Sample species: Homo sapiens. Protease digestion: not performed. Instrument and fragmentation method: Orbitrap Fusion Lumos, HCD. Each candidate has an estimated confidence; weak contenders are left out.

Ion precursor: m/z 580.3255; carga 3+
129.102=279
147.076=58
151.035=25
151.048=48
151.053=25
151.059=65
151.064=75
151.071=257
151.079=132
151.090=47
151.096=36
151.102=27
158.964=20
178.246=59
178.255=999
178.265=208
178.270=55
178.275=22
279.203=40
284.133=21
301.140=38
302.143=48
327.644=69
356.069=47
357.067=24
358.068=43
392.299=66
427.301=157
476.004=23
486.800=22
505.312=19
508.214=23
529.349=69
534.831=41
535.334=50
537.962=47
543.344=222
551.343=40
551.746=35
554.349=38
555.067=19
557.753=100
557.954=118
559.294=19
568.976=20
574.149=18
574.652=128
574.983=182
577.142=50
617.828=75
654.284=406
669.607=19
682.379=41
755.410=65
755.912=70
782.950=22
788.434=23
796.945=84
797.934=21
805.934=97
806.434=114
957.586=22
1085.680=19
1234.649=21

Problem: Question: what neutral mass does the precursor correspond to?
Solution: 1737.955 Da, i.e. (m/z − 1.00728) × 3.

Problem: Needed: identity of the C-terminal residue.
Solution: Q, that is, glutamine.

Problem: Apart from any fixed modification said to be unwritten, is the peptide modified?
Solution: No.

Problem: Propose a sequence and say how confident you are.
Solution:
1. KTFKPKKNIPEGSHQ (very high, 99%)

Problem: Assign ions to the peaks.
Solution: 147.076 [y1]; 284.133 [y2]; 327.644 [y6(2+)]; 486.800 [b8(2+)]; 505.312 [b4]; 508.214 [int PEGSH]; 534.831 [b9-17(2+)]; 535.334 [b9-17(2+) isotope]; 543.344 [b9(2+)]; 574.652 [precursor-17(3+)]; 574.983 [precursor-17(3+) isotope]; 617.828 [y11(2+)]; 654.284 [y6]; 755.410 [y13(2+)]; 755.912 [y13(2+) isotope]; 788.434 [b14-17(2+)]; 796.945 [b14(2+)]; 805.934 [y14(2+)]; 806.434 [y14(2+) isotope]; 1085.680 [b9]; 1234.649 [y11]

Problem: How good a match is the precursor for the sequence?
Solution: The m/z calculates to 580.3248, so the error is +1.2 ppm.